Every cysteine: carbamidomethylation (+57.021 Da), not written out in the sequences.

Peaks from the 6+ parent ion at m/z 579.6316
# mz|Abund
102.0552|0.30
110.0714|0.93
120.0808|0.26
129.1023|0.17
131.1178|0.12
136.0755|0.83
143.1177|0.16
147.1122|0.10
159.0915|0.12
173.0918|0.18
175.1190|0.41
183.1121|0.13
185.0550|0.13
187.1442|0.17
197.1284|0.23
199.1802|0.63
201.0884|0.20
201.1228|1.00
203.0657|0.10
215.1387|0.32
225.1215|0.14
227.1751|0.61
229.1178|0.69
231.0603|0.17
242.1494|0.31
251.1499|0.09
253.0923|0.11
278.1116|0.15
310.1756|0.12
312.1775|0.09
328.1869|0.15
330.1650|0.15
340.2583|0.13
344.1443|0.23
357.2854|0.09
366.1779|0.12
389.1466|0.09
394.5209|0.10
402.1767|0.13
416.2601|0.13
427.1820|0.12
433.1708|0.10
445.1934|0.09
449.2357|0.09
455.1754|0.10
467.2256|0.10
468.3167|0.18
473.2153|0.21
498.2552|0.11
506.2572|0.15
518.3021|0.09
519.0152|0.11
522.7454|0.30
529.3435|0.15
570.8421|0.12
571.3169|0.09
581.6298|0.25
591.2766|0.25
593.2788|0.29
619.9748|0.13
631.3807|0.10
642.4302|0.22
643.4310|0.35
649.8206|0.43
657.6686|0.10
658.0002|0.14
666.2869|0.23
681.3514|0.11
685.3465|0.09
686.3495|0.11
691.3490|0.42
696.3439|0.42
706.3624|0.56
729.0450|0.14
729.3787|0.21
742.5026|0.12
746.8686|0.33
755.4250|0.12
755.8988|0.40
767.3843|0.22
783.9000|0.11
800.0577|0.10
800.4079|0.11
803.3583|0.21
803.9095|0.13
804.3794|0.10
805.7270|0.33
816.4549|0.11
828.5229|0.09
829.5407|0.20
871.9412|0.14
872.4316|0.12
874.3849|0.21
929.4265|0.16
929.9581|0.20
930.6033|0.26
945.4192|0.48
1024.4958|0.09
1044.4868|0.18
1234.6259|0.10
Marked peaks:
ion	m/z
y1 +R	175.1190
y2 +H	312.1775
y3 +H	449.2357
y3^2	225.1215
y4 +G	506.2572
y5 +C	666.2869
y6^2 +H	402.1767
y7 +A	874.3849
y8 +A	945.4192
y8^2	473.2153
y9 +V	1044.4868
y9^2	522.7454
y10^2 +H	591.2766
y10^3	394.5209
y12^2 +PL	696.3439
y13^2 +T	746.8686
y15^2 +HL	871.9412
y15^3	581.6298
y16^3 +D	619.9748
y17^3 +L	657.6686
y18^3 +T	691.3490
y19^3 +I	729.0450
y20^3 +D	767.3843
y21^3 +D	805.7270
b2 +LL	227.1751
b3 +L	340.2583
b4 +Q	468.3167
b5 +Y	631.3807
b7 +NA	816.4549
a2	199.1802
internal-AE-CO	173.0918
internal-IT-CO	187.1442
internal-IT-H2O	197.1284
internal-AE	201.0884
internal-ID-CO	201.1228
internal-DD-CO	203.0657
internal-IT	215.1387
internal-ID	229.1178
internal-DD	231.0603
internal-LQ	242.1494
internal-HL	251.1499
internal-DH	253.0923
internal-YN	278.1116
internal-DIT	330.1650
internal-IDD	344.1443
internal-LDH	366.1779
internal-DDIT	445.1934
internal-TLDH	467.2256
imm(E)	102.0552
imm(H)	110.0714
imm(Y)	136.0755
y17^3 M+1	658.0002
y19^3 M+1	729.3787
Hits:
  LLLQYNAEIDDITLDHLTPLHVAAHCGHHR: high
Chemical formula: C153H238N46O45S
Theoretical neutral mass: 3471.7470 Da
Precursor error: -0.3 ppm
Intensity explained: 65%
Backbone bonds with an ion: 24 of 29
Protein's organism: Mus musculus
Observed mass: 3471.746 Da

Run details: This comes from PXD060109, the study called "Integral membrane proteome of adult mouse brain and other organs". Biological source: Mus musculus. Enzyme: trypsin.